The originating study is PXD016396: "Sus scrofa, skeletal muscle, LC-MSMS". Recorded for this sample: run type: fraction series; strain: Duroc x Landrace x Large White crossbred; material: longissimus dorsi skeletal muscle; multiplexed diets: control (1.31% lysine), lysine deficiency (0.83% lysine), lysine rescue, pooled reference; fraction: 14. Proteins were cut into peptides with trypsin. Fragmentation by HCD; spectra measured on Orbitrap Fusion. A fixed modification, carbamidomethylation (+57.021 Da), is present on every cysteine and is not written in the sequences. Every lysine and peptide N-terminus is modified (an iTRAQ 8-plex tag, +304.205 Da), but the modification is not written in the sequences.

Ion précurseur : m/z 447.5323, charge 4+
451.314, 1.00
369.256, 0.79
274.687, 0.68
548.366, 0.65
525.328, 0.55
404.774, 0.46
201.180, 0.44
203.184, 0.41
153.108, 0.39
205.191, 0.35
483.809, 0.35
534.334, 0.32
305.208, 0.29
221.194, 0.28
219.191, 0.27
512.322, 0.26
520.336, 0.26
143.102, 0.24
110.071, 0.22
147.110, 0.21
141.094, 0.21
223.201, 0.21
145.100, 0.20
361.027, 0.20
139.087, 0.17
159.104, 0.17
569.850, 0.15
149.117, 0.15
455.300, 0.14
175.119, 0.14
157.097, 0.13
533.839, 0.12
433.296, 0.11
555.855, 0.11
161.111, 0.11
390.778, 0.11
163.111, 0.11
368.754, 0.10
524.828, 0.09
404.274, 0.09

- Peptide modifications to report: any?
  No, there is none to report.

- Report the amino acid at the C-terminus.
  K, lysine.

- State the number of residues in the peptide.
  The peptide is 9 residues long.

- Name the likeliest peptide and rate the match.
  KATGTATPK
Probability correct: 99%

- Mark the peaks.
  451.314 y(1) | 369.256 b(1)^2 | 274.687 y(2)^2 | 548.366 y(2) | 525.328 b(5)-H2O^2 | 404.774 b(2)^2 | 483.809 b(4)^2 | 534.334 b(5)^2 | 305.208 tag ion | 569.850 b(6)^2 | 455.300 b(3)^2